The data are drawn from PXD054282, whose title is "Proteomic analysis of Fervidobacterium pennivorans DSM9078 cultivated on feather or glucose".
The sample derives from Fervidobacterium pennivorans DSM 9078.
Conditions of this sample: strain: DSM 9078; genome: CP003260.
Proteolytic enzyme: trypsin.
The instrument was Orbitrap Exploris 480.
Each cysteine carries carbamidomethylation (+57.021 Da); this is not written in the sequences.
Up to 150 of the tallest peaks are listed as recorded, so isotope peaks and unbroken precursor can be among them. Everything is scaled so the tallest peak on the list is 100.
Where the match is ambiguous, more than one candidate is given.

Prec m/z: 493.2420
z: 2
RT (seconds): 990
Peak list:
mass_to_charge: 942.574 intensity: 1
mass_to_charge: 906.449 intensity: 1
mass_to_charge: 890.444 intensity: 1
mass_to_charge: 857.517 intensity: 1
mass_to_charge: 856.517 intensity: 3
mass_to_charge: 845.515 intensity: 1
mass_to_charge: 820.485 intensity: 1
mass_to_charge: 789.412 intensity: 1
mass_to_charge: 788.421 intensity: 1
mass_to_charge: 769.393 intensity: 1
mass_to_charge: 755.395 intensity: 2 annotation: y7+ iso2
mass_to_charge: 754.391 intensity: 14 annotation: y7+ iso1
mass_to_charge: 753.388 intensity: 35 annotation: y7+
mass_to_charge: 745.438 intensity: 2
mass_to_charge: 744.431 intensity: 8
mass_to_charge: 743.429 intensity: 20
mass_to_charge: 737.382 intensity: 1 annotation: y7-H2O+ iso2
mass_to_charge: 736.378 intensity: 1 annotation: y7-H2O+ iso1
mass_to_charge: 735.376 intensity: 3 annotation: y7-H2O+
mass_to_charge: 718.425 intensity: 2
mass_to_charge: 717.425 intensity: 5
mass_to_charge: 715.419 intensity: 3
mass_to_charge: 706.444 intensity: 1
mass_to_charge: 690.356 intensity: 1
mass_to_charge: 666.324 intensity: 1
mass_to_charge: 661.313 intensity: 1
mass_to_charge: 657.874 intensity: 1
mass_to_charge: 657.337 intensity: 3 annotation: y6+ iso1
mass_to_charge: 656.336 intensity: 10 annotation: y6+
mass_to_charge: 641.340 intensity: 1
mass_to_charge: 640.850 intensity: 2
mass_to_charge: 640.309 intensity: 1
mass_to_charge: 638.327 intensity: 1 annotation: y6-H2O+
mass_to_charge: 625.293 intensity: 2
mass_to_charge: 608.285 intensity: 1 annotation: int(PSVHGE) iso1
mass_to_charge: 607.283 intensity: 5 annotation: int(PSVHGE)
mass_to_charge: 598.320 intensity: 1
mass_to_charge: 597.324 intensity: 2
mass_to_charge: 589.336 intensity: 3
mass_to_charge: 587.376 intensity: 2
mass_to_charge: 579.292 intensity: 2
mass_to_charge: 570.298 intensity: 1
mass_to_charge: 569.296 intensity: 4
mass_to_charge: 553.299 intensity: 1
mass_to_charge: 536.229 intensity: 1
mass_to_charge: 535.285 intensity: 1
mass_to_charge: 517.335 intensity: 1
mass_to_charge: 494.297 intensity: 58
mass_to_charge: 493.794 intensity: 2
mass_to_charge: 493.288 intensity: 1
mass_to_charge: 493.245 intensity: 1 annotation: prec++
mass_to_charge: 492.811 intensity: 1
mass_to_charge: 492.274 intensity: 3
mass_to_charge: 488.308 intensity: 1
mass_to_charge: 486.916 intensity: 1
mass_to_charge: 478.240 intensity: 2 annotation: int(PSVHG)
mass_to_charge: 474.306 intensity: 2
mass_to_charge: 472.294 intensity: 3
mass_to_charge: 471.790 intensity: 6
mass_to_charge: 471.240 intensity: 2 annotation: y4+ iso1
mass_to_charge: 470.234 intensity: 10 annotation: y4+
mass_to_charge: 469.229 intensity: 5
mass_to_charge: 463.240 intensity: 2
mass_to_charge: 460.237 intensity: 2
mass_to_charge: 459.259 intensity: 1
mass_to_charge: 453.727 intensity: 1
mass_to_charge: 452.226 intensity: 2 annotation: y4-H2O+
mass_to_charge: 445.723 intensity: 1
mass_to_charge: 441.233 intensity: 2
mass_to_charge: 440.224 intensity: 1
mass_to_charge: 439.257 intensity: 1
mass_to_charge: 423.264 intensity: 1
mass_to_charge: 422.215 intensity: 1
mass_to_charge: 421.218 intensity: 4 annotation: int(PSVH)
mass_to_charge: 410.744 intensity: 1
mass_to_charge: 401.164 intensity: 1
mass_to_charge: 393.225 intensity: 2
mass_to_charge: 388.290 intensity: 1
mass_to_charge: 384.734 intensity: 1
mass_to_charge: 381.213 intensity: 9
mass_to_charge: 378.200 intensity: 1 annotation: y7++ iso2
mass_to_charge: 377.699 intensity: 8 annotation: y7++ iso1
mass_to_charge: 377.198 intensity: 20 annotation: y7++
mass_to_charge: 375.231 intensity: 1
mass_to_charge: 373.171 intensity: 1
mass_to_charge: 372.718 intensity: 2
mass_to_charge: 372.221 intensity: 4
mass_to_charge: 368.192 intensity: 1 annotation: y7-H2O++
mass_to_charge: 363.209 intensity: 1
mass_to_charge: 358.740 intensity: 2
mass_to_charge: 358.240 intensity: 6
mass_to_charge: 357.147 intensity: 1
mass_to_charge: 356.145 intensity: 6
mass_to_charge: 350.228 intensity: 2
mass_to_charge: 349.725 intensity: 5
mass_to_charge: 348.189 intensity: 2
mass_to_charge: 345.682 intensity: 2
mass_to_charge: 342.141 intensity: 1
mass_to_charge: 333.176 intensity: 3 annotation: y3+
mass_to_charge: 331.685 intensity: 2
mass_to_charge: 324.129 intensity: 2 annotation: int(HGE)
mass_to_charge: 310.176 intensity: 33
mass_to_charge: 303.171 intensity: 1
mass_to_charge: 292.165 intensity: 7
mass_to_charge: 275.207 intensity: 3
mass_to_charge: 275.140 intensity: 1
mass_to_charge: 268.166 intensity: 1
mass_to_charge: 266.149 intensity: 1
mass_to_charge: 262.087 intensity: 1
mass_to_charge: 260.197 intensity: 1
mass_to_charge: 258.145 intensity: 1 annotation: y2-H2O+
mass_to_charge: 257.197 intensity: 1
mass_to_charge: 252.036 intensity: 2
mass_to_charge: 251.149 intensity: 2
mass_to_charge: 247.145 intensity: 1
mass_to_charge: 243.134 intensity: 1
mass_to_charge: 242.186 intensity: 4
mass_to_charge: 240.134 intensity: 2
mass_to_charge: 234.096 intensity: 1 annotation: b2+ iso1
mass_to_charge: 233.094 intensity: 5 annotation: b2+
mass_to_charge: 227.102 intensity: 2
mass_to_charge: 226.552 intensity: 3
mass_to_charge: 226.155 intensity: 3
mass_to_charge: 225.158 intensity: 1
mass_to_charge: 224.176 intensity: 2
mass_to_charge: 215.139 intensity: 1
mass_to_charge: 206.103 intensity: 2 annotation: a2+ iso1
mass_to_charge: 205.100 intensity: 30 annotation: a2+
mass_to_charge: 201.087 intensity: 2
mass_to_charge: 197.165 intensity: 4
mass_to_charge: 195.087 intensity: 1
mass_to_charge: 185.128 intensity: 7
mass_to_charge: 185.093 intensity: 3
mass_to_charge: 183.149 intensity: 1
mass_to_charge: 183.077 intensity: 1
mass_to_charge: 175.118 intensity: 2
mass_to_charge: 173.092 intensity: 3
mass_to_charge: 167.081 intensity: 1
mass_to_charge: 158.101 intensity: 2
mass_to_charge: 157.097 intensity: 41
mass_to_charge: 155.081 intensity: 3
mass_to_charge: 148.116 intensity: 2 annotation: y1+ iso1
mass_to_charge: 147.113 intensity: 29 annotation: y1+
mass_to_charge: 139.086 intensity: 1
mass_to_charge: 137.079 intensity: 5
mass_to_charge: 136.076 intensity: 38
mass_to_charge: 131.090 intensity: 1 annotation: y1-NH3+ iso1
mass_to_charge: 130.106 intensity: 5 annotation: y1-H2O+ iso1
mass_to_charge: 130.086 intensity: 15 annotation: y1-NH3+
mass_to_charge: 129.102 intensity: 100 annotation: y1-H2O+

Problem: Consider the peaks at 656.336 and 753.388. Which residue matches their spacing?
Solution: With a residue mass of 97.053, proline (P) matches the gap of 97.052.

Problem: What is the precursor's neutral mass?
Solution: Neutral mass = 2 × (m/z − 1.00728) = 984.469 Da.

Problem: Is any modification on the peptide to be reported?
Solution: None.

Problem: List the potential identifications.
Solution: TMPSVHGEK - high

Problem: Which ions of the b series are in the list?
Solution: b2.

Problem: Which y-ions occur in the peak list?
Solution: y1, y3, y4, y6 and y7.

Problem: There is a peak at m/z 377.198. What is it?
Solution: The peak at m/z 377.198 comes from y7++, that is, the last 7 residues (PSVHGEK), charge 2+.

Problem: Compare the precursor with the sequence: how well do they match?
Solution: Error -0.4 ppm vs. calculated m/z 493.2422.